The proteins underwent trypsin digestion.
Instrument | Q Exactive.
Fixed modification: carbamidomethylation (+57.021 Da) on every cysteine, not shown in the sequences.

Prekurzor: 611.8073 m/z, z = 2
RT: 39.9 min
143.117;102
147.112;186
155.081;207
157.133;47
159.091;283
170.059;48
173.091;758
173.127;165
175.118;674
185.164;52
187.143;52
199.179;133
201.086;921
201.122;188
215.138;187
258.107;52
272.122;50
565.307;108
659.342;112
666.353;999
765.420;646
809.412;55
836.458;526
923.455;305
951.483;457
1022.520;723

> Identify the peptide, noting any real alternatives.
AEADAVTNYLR, 0.99

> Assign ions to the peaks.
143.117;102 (?)
147.112;186 (?)
155.081;207 (?)
157.133;47 (?)
159.091;283 (?)
170.059;48 (?)
173.091;758 (a2+)
173.127;165 (internal VT-CO)
175.118;674 (y1+)
185.164;52 (?)
187.143;52 (?)
199.179;133 (?)
201.086;921 (b2+)
201.122;188 (internal VT)
215.138;187 (?)
258.107;52 (internal ADA)
272.122;50 (b3+)
565.307;108 (y4+)
659.342;112 (?)
666.353;999 (y5+)
765.420;646 (y6+)
809.412;55 (?)
836.458;526 (y7+)
923.455;305 (?)
951.483;457 (y8+)
1022.520;723 (y9+)

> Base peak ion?
m/z 666.353 is labelled y5+, which refers to the last 5 residues (TNYLR), charge 1+.

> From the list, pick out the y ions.
y1, y4, y5, y6, y7, y8 and y9.